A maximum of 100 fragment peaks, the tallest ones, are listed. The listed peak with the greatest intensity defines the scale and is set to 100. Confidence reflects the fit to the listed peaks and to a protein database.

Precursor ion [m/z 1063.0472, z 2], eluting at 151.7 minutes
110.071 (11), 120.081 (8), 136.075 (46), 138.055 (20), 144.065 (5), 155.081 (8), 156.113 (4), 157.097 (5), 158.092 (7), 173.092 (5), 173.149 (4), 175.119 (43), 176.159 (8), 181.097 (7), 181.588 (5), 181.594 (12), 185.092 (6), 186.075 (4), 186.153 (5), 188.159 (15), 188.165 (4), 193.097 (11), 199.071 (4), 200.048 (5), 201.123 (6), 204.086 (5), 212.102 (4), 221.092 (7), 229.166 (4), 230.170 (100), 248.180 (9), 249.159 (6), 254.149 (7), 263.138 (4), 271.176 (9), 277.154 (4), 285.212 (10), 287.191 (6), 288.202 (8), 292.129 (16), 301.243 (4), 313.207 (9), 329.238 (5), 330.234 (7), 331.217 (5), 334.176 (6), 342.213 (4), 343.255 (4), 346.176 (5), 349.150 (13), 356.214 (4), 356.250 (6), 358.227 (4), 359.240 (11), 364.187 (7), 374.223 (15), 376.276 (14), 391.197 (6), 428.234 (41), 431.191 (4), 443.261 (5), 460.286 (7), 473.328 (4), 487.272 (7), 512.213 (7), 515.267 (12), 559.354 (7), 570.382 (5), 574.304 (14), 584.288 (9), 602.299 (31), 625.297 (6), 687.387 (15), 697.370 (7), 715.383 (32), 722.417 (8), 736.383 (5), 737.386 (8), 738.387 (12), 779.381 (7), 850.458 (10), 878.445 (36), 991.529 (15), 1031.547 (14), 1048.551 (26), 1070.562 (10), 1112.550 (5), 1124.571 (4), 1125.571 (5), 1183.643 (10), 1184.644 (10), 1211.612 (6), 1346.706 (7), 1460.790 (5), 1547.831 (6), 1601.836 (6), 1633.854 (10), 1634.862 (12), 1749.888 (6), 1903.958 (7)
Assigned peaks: 175.119 -> y1 +R, 288.202 -> y2 +L, 359.240 -> y3 +A, 460.286 -> y4 +T, 559.354 -> y5 +V, 722.417 -> y6 +Y, 1070.562 -> y9 +GYQ, 1183.643 -> y10 +L, 1346.706 -> y11 +Y, 1633.854 -> y14 +SSL, 779.381 -> b5, 1112.550 -> b8 +YLG, 158.092 -> y1-NH3, 271.176 -> y2-NH3, 342.213 -> y3-NH3, 443.261 -> y4-NH3, 428.234 -> b2-CH4SO, 515.267 -> b3-CH4SO, 602.299 -> b4-CH4SO, 715.383 -> b5-CH4SO, 878.445 -> b6-CH4SO, 991.529 -> b7-CH4SO, 1048.551 -> b8-CH4SO, 1211.612 -> b9-CH4SO, 136.075 -> immonium Y, 230.170 -> intact tag, 1184.644 -> y10 isotope, 1634.862 -> y14 isotope
Putative peptide: (+229.16)-M(+15.99)DSSLYLGYQYVTALR (99%)
Formula: C93[13C]4H150N21[15N]O29S
Calculated mass: 2124.0764 Da
Precursor mass error: +1.6 ppm
Share of listed intensity explained: 50%
Backbone bonds with an ion: 11 of 15
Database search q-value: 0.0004
Stretches of unproven order: M1-D2, S3-L5, Y9-Q10

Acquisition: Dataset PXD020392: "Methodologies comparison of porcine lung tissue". The sample was prepared from Sus scrofa domesticus. Protein digestion was performed with trypsin. Fragmentation was carried out by HCD, with Orbitrap Fusion Lumos as the instrument.